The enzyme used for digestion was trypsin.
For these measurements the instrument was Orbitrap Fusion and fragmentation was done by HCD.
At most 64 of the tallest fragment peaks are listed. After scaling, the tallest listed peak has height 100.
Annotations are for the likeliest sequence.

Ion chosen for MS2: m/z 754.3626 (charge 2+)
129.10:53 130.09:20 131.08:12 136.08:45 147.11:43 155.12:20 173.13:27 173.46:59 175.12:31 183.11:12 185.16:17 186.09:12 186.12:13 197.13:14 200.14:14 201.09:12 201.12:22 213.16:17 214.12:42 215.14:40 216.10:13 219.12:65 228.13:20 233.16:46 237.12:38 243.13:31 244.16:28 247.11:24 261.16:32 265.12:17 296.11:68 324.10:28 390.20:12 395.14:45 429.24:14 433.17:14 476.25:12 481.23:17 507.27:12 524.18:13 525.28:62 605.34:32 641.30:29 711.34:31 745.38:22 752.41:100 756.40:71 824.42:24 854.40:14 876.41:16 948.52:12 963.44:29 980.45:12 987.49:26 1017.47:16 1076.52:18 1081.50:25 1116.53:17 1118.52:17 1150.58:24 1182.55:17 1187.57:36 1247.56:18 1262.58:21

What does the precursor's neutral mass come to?
Mass (neutral) 1506.711 Da, computed as (m/z − 1.00728) × 2.

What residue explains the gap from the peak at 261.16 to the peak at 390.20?
The interval measures 129.04 and matches glutamate (E), residue mass 129.04.

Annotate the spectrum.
[(147.11, "y1 +K"), (641.30, "y6"), (854.40, "y8 +NV"), (1017.47, "y9 +Y"), (1247.56, "y11 +ET"), (261.16, "b2 +LF"), (390.20, "b3 +E"), (1118.52, "b10"), (129.10, "y1-H2O"), (130.09, "y1-NH3"), (233.16, "a2"), (136.08, "Imm-Y")]

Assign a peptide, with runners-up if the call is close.
LFETYNVGGHNEK
Est. probability: 99%

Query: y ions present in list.
y1, y6, y8, y9 and y11.

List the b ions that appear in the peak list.
b2, b3 and b10.

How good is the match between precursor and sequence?
+0.2 ppm, based on a calculated m/z of 754.3624.